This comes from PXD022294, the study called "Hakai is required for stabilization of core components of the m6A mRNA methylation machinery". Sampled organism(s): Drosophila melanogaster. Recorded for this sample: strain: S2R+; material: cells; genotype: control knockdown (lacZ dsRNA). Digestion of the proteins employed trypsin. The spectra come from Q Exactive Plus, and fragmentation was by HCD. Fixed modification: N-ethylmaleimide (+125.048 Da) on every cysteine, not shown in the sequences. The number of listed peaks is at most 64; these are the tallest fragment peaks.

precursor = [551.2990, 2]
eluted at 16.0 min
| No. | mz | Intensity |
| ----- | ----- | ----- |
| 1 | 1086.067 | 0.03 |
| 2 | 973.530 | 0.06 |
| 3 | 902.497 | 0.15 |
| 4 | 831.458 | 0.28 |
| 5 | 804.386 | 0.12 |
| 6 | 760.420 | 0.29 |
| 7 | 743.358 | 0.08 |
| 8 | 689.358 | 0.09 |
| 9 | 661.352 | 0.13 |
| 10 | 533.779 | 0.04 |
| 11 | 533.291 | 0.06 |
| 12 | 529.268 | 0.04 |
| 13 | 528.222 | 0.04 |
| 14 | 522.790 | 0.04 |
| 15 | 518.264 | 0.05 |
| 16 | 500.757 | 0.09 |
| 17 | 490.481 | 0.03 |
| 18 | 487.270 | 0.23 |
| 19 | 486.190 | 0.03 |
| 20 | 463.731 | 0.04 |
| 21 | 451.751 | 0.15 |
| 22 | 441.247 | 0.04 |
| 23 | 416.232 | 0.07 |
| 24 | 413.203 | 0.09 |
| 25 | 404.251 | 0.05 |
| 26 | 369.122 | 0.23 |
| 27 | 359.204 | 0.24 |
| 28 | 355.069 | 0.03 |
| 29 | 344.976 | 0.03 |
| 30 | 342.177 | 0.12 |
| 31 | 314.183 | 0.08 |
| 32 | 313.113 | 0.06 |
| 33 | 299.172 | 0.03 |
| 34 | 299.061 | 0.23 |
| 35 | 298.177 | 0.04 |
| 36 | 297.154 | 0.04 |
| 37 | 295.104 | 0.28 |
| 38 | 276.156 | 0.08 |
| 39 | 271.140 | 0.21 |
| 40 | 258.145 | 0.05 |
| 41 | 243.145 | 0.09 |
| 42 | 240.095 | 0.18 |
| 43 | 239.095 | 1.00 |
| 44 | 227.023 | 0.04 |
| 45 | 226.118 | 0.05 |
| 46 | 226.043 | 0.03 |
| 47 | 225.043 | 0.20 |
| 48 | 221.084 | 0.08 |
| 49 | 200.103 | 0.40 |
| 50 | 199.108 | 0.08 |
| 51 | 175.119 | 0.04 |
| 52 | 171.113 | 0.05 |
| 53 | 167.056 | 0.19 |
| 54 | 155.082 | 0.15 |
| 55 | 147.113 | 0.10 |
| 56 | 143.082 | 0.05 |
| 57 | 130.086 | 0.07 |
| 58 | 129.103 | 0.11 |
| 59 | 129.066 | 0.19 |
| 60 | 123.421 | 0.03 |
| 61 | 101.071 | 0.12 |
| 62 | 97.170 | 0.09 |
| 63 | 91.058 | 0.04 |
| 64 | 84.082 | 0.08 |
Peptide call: GAAAAVQEKEK
Confidence: 99%
Mods: none
Monoisotopic mass: 1100.5826 Da
Precursor error: +0.8 ppm
Bond coverage: 10 of 10
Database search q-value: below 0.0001
Species: Drosophila melanogaster
Neutral mass: 1100.583 Da
Stretches of unproven order: none
Peak assignments: 147.113 y1, 276.156 y2, 404.251 y3, 533.291 y4, 661.352 y5, 760.420 y6, 831.458 y7, 416.232 y7(2+), 902.497 y8, 451.751 y8(2+), 973.530 y9, 487.270 y9(2+), 522.790 y10(2+), 129.066 b2, 200.103 b3, 271.140 b4, 342.177 b5, 441.247 b6, 129.103 y1-H2O, 130.086 y1-NH3, 258.145 y2-H2O, 101.071 a2, 243.145 a4, 314.183 a5, 299.172 internal AVQ, 84.082 K-NH3 immonium